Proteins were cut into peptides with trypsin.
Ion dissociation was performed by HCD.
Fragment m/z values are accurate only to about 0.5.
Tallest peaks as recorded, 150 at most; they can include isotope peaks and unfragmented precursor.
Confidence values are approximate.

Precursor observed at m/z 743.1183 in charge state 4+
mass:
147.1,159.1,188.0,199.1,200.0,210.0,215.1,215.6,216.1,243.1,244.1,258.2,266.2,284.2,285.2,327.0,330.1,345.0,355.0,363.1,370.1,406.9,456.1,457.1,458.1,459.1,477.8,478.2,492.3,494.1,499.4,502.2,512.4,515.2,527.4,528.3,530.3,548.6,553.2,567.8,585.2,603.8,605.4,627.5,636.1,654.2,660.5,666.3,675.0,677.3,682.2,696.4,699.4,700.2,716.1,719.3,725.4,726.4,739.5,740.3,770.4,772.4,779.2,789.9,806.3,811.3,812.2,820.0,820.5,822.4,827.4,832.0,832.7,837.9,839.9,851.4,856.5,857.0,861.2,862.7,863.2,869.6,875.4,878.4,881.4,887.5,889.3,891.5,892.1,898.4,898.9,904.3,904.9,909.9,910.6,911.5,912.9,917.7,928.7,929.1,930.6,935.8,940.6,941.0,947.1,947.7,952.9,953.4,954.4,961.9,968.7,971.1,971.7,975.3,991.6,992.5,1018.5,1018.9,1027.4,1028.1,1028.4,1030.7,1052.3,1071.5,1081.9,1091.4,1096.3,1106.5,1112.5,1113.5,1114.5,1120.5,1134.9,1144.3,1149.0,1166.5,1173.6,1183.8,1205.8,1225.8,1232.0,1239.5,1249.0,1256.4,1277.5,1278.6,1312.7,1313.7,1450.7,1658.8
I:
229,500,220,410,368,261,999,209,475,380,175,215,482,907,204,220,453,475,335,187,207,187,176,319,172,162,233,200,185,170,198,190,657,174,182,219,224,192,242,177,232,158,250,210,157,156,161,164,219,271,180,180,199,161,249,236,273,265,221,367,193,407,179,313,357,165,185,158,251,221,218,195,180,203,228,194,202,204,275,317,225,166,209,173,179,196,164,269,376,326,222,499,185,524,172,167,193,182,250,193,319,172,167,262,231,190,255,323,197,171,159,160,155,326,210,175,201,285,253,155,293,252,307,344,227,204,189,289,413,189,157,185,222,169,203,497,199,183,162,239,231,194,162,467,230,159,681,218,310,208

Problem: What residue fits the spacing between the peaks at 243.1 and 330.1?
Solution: A residue mass of 87.0, that of serine (S), matches the observed gap of 87.0.

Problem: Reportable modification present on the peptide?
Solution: No, none to report.

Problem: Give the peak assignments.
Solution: 147.1 (y1 +K), 284.2 (y2 +H), 512.4 (y4 +LD), 627.5 (y5 +D), 740.3 (y6 +L), 1112.5 (y9 +EDK), 1225.8 (y10 +L), 1312.7 (y11 +S), 725.4 (y12(2+) +H), 971.1 (y16(2+)), 1027.4 (y17(2+) +L), 1256.4 (y21(2+)), 909.9 (y23(3+) +SQ), 243.1 (b2 +IE), 330.1 (b3 +S), 515.2 (b9(2+)), 266.2 (y2-H2O), 898.4 (b8-H2O), 215.1 (a2), 1113.5 (y9 isotope), 1313.7 (y11 isotope)

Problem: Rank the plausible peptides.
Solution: IESQENSKLSQEFHSLEDKLDLDHK [0.99]

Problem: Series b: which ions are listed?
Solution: b2, b3 and b9.